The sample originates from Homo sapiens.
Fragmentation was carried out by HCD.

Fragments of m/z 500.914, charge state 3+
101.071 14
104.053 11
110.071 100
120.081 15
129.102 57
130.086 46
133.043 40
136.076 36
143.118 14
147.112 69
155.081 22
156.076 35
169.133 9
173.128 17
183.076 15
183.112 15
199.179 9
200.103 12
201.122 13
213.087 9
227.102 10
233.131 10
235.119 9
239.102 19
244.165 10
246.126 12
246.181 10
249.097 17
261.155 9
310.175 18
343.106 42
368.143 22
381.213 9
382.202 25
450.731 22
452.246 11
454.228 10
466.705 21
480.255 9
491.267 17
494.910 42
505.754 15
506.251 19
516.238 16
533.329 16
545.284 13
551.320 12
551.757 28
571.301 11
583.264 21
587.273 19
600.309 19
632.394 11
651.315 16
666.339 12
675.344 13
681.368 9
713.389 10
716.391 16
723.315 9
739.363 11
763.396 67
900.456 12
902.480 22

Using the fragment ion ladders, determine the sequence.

The precursor's neutral mass is 1499.720 Da, given m/z 500.914 and charge 3+.

y ions in order from the C-terminus, measured from water plus a proton (19.018):
y1 147.112: +128.094 = K
y2 310.175: +163.063 = Y
y3 381.213: +71.038 = A
y4 452.246: +71.033 = A
y5 551.320: +99.074 = V
y6 666.339: +115.019 = D
y7 763.396: +97.057 = P
y8 900.456: +137.060 = H
What remains between the final y ion and the whole peptide (MH+)? 600.27 = residues left unassigned

Combined: [gap 600.27]HPDVAAYK. These steps give only the mass of each gap.

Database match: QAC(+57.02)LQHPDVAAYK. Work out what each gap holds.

600.27 Da is QAC(+57.02)LQ, whose residues add up to 600.269.
The whole peptide comes to 1499.719 Da, against 1499.720 measured.

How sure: 99%
Identified fragments: 101.071 (a1), 110.071 (imm(H)), 129.102 (y1-H2O), 130.086 (y1-NH3), 133.043 (imm(C(cam))), 136.076 (imm(Y)), 147.112 (y1), 183.076 (b2-NH3), 200.103 (b2), 213.087 (int. PD), 235.119 (int. HP), 310.175 (y2), 343.106 (b3-NH3), 381.213 (y3), 382.202 (y7²⁺), 450.731 (y8²⁺), 452.246 (y4), 454.228 (int. PDVAA), 466.705 (b8-H2O²⁺), 494.910 (p-H2O³⁺), 505.754 (y9-H2O²⁺), 506.251 (y9-NH3²⁺), 516.238 (b9-H2O²⁺), 551.320 (y5), 551.757 (b10-H2O²⁺), 571.301 (y10²⁺), 583.264 (b5-H2O), 587.273 (b11-H2O²⁺), 651.315 (y11²⁺), 666.339 (y6), 763.396 (y7), 900.456 (y8)